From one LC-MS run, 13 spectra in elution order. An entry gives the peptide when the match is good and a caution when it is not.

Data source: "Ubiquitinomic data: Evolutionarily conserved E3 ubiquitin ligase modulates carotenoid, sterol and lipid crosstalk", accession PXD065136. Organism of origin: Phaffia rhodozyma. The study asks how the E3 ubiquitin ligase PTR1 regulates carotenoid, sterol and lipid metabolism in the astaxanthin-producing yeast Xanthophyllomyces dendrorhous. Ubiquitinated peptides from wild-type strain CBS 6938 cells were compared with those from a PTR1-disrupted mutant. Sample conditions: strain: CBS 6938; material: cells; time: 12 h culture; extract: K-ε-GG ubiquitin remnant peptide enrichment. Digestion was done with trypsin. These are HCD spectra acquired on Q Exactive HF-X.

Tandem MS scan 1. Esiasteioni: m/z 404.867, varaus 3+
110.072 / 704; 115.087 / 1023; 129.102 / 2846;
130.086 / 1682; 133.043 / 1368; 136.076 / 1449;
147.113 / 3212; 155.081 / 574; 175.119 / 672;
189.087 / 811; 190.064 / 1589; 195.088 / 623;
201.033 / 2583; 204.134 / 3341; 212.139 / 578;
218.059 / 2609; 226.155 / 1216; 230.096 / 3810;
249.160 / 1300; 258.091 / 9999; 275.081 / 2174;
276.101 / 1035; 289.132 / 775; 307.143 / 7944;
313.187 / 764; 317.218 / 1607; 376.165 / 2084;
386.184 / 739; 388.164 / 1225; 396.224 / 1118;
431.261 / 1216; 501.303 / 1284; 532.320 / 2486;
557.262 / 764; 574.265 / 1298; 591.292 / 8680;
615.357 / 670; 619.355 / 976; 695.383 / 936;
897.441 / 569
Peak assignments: 147.113 = y1; 129.102 = y1-H2O; 130.086 = y1-NH3; 501.303 = y5; 557.262 = y11^2+; 110.072 = imm(H); 897.441 = y9
Call: VSEDGSHPVGTK
Confidence in the match: fairly confident
Species: Phaffia rhodozyma
Measured neutral mass: 1211.579 Da

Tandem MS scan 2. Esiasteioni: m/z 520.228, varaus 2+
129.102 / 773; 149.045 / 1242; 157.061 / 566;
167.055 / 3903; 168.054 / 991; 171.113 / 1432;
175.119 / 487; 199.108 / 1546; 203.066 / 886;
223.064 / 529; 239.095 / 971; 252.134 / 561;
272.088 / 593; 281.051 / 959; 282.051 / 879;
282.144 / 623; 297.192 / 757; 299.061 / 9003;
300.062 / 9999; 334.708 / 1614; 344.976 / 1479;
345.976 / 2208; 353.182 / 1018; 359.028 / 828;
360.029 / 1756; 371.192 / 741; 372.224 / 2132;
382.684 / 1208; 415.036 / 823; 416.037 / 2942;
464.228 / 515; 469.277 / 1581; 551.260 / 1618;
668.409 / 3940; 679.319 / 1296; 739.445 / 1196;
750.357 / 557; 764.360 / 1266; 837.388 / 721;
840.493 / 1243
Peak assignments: 551.260 = y5; 679.319 = y6; 203.066 = b2; 837.388 = y8; 272.088 = b3-H2O; 750.357 = y7; 464.228 = y4; 175.119 = y1
Call: SDSAQSASMR
Confidence in the match: fairly confident
Species: Phaffia rhodozyma
Measured neutral mass: 1038.441 Da
Probably co-isolated: TPTAPAKPAGK, 2+, precursor 519.80. Ions: 199.108 = b2; 371.192 = b4; 372.224 = y4; 668.409 = y7; 739.445 = y8; 840.493 = y9

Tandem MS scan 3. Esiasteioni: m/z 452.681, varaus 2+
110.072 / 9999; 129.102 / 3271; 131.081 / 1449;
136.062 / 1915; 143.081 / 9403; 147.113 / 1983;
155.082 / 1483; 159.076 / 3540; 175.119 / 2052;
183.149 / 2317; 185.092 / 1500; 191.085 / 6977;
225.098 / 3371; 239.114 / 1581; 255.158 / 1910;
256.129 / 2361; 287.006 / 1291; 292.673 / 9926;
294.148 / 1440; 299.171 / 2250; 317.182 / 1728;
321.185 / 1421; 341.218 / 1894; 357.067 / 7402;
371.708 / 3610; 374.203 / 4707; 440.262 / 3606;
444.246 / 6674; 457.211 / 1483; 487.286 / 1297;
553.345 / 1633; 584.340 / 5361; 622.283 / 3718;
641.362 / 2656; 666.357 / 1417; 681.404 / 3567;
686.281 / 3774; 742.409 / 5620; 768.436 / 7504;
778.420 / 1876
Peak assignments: 191.085 = a2; 686.281 = y5; 622.283 = y5-CH4SO; 129.102 = y1-H2O; 147.113 = y1; 457.211 = y3; 294.148 = y2
Call: SMNDYM[Oxidation]K
Confidence in the match: fairly confident
Species: Phaffia rhodozyma
Measured neutral mass: 903.347 Da
Probably co-isolated: HSQLPAPR, 2+, precursor 453.25. Ions: 175.119 = y1; 225.098 = b2; 440.262 = y4; 553.345 = y5; 681.404 = y6; 768.436 = y7

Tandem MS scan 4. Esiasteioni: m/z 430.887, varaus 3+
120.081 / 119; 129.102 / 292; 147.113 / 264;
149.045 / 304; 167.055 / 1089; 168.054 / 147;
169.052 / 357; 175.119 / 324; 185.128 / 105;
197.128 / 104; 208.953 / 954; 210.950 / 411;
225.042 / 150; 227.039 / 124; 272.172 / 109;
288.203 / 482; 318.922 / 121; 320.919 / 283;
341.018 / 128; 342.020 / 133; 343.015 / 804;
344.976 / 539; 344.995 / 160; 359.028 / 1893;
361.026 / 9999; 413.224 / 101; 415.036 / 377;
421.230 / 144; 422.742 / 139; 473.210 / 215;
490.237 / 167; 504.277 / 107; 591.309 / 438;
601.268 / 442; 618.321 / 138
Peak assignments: 288.203 = y2; 601.268 = b5; 591.309 = y5; 175.119 = y1; 473.210 = b4; 504.277 = y4
Call: SRNDQVSTDLR
Confidence in the match: fairly confident
Species: Phaffia rhodozyma
Measured neutral mass: 1289.639 Da

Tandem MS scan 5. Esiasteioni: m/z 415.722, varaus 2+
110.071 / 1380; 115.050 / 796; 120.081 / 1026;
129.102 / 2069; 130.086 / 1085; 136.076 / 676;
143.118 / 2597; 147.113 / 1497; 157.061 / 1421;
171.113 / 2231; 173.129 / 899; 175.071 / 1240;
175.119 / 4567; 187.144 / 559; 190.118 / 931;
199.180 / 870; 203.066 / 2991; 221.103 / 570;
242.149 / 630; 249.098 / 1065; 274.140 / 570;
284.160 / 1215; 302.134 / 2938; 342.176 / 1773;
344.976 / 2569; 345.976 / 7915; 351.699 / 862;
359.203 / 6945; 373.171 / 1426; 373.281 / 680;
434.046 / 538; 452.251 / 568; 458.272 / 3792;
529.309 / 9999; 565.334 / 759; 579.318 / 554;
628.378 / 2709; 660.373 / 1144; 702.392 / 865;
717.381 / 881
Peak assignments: 529.309 = y5; 359.203 = y3; 175.119 = y1; 458.272 = y4; 203.066 = b2; 302.134 = b3; 628.378 = y6; 143.118 = internal-VA-CO; 171.113 = internal-VA; 342.176 = y3-NH3; 373.171 = b4; 175.071 = a2; 284.160 = internal-VPS; 274.140 = a3
Call: SDVAVPSR
Confidence in the match: confident
Species: Phaffia rhodozyma
Measured neutral mass: 829.429 Da

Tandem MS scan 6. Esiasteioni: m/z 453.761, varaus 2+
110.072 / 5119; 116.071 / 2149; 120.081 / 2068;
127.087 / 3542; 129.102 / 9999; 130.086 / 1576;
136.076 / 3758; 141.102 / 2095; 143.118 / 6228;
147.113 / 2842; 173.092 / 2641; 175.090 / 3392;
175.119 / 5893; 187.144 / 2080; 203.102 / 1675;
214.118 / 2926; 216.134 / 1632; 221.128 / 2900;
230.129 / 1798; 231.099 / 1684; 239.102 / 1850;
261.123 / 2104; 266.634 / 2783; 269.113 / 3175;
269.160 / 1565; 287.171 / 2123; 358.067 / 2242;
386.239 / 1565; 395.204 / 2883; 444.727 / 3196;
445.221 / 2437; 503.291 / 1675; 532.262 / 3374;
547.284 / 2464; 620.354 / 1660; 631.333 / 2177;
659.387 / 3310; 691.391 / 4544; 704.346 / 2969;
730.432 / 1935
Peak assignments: 175.119 = y1; 691.391 = y6; 287.171 = b3; 120.081 = imm(F); 620.354 = y5; 216.134 = b2; 269.160 = b3-H2O
Call: SKANAFLR
Confidence in the match: fairly confident
Species: Phaffia rhodozyma
Measured neutral mass: 905.507 Da

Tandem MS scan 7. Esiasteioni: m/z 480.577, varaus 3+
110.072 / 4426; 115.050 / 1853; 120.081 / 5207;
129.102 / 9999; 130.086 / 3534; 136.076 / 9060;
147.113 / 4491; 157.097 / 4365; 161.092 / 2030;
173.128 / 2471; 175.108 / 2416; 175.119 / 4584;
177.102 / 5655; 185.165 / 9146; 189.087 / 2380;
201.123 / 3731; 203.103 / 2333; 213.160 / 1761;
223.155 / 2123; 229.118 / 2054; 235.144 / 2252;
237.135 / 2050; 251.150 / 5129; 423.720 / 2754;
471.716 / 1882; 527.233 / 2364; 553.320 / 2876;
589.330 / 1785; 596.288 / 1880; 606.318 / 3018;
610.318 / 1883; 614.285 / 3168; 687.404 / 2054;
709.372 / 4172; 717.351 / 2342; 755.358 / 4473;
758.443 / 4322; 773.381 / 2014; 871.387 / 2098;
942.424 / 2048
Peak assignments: 129.102 = y1-H2O; 185.165 = a2; 147.113 = y1; 110.072 = imm(H); 130.086 = y1-NH3; 614.285 = y13^2+; 527.233 = y11-H2O^2+; 871.387 = y9; 942.424 = y10; 471.716 = y10^2+; 213.160 = b2
Call: LVGVEAGGHGVDSDK
Confidence in the match: fairly confident
Species: Phaffia rhodozyma
Measured neutral mass: 1438.709 Da

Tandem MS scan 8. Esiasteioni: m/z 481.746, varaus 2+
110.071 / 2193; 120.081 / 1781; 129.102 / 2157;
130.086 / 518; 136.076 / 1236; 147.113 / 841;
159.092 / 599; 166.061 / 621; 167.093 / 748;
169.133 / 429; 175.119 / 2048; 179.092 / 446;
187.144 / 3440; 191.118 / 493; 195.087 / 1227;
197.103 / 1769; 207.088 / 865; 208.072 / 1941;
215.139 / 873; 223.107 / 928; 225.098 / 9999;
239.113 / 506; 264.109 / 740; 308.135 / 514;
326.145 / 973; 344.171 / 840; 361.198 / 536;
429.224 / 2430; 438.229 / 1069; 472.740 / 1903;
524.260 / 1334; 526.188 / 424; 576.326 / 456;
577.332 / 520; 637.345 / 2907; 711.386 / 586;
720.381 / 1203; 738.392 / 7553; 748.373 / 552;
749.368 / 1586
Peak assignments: 225.098 = b2; 738.392 = y5; 187.144 = internal-TL-CO; 637.345 = y4; 429.224 = y6-H2O^2+; 110.071 = imm(H); 175.119 = y1; 472.740 = p-H2O^2+; 197.103 = a2; 524.260 = y3; 136.076 = imm(Y); 720.381 = y5-H2O; 438.229 = y6^2+; 326.145 = b3; 215.139 = internal-TL; 207.088 = b2-H2O; 344.171 = y2-NH3; 159.092 = imm(W); 361.198 = y2; 308.135 = b3-H2O; 239.113 = internal-HT
Call: SHTLYWR
Confidence in the match: confident
Species: Phaffia rhodozyma
Measured neutral mass: 961.477 Da

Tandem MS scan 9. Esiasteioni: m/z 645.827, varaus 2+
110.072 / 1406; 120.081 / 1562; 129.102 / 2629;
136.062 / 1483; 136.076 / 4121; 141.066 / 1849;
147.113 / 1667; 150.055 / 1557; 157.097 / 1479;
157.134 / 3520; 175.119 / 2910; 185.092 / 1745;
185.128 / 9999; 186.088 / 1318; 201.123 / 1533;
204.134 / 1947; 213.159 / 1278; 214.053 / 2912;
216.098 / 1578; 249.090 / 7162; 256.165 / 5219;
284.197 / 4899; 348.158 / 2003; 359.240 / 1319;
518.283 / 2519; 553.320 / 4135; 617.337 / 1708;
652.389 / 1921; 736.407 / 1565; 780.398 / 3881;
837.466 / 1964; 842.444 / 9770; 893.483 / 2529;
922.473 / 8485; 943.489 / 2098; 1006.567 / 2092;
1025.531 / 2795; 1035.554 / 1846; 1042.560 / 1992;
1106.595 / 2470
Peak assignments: 842.444 = y8; 249.090 = b2; 1025.531 = y10-NH3; 129.102 = y1-H2O; 943.489 = y9; 348.158 = b3; 1042.560 = y10; 185.092 = b2-CH4SO; 147.113 = y1; 201.123 = y2-NH3
Call: TM[Oxidation]VTPPEGMIAK
Confidence in the match: fairly confident
Species: Phaffia rhodozyma
Measured neutral mass: 1289.639 Da

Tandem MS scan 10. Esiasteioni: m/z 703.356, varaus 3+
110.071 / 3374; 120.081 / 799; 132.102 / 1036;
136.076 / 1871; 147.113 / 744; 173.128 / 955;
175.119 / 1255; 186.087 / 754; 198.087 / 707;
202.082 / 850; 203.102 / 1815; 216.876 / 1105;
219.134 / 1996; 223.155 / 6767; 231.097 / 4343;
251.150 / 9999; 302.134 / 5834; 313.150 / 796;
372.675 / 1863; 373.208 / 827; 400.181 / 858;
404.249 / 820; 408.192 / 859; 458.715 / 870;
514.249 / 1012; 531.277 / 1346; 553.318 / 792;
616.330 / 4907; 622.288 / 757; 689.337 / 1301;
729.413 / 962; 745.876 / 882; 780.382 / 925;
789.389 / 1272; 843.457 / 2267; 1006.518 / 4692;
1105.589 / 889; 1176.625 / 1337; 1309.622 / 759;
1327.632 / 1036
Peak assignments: 251.150 = b2; 223.155 = a2; 110.071 = imm(H); 219.134 = y2; 372.675 = b7^2+; 531.277 = y5; 689.337 = b13^2+; 789.389 = b15^2+; 132.102 = y1; 514.249 = y5-NH3; 780.382 = b15-H2O^2+; 745.876 = b14^2+; 458.715 = b9^2+; 408.192 = b8^2+; 400.181 = internal-SPTN; 202.082 = internal-NS; 313.150 = internal-PTN
Call: HLPDSGHATPLHNLSPTNSI
Confidence in the match: fairly confident
Species: Phaffia rhodozyma
Measured neutral mass: 2107.046 Da

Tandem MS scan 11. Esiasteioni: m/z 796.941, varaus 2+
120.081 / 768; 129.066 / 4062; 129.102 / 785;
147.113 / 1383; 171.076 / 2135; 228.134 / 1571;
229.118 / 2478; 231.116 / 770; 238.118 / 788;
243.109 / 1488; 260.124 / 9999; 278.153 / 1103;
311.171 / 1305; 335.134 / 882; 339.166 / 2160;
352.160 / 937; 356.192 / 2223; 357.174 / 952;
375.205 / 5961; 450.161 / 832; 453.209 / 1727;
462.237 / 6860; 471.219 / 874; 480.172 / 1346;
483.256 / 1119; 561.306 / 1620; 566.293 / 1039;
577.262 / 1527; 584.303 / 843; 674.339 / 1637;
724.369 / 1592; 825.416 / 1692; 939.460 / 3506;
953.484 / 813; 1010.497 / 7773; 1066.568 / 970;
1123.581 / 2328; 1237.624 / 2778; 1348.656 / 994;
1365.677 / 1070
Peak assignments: 356.192 = b3; 339.166 = b3-NH3; 228.134 = b2; 147.113 = y1; 129.102 = y1-H2O
Call: LNQIIDHALGTAQAK
Confidence in the match: tentative
Measured neutral mass: 1591.867 Da

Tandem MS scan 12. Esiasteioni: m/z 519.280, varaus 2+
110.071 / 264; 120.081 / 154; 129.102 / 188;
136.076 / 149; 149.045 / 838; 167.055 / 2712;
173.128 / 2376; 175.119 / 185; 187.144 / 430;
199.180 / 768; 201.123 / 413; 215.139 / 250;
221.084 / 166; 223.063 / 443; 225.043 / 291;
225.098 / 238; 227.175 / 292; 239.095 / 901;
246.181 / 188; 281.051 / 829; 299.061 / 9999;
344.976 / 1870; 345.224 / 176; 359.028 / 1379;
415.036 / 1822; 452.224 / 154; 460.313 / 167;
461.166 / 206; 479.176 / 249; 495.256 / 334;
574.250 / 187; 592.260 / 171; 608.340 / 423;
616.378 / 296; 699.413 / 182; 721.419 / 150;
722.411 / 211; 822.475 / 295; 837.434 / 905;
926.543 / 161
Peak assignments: 173.128 = a2; 837.434 = y7; 201.123 = b2; 722.411 = y6; 129.102 = y1-H2O; 246.181 = y2; 460.313 = y4; 120.081 = imm(F)
Call: TVDFDTLVK
Confidence in the match: fairly confident
Species: Phaffia rhodozyma
Measured neutral mass: 1036.545 Da
Probably co-isolated: LTTIIGFGSK, 2+, precursor 518.81. Ions: 215.139 = b2; 495.256 = y5; 608.340 = y6; 721.419 = y7; 822.475 = y8

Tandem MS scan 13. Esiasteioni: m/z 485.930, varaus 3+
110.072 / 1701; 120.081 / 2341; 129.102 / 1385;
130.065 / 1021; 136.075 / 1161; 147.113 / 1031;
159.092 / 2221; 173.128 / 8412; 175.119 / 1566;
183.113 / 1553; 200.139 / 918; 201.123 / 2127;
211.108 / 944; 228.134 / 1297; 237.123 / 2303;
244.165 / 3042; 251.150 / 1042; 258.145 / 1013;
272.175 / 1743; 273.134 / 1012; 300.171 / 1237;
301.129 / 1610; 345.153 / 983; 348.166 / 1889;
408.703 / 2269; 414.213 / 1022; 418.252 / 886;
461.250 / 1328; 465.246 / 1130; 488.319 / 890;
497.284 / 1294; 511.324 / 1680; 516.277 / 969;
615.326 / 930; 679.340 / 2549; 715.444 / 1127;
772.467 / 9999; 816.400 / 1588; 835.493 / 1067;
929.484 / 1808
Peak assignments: 244.165 = y2; 679.340 = y6; 408.703 = y7^2+; 159.092 = imm(W); 929.484 = y8; 110.072 = imm(H); 816.400 = y7; 129.102 = y1-H2O; 228.134 = b2; 136.075 = imm(Y); 465.246 = y8^2+; 147.113 = y1; 414.213 = b3; 516.277 = y5; 211.108 = b2-NH3; 200.139 = a2
Call: LNWILHYGQSPK
Confidence in the match: confident
Species: Phaffia rhodozyma
Measured neutral mass: 1454.768 Da
Probably co-isolated: SLGGGLSILR, 2+, precursor 486.80. Ions: 175.119 = y1; 201.123 = b2; 258.145 = b3; 488.319 = y4; 715.444 = y7; 772.467 = y8